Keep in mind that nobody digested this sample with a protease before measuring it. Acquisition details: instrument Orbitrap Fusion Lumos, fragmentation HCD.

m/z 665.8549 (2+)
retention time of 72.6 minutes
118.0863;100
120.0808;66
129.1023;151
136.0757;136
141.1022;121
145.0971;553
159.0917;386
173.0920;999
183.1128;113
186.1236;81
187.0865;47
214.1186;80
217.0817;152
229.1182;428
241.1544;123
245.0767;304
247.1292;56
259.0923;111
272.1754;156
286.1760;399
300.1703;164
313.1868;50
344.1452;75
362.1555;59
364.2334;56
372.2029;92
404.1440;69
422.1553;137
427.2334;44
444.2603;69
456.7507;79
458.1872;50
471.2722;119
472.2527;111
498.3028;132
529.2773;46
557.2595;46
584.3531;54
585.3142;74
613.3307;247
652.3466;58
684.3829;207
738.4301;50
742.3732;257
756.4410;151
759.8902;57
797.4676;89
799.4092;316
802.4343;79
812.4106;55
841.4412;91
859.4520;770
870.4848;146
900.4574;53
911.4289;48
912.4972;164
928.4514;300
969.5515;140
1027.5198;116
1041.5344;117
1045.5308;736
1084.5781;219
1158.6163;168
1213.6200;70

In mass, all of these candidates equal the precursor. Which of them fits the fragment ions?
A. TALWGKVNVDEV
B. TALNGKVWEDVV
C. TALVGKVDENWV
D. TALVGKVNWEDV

Answer: A (TALWGKVNVDEV). The matched b and y ions number 16 for A, 7 for B, 6 for C and 8 for D.

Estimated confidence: 0.99
Identified fragments:
- 118.0863: y1
- 145.0971: a2
- 159.0917: W immonium
- 173.0920: b2
- 186.1236: int. GK
- 214.1186: int. VN
- 217.0817: int. DE-CO
- 229.1182: y2-H2O
- 245.0767: int. DE
- 247.1292: y2
- 272.1754: int. LW-CO
- 286.1760: b3
- 300.1703: int. LW
- 313.1868: int. VNV
- 344.1452: y3-H2O
- 362.1555: y3
- 372.2029: int. WGK
- 427.2334: b8-NH3^2
- 444.2603: a4
- 458.1872: int. NVDE
- 471.2722: int. WGKV
- 472.2527: b4
- 529.2773: b5
- 557.2595: y5-H2O
- 738.4301: b7-H2O
- 756.4410: b7
- 802.4343: y7
- 841.4412: y8-H2O
- 859.4520: y8
- 870.4848: b8
- 969.5515: b9
- 1027.5198: y9-H2O
- 1045.5308: y9
- 1084.5781: b10
- 1158.6163: y10
- 1213.6200: b11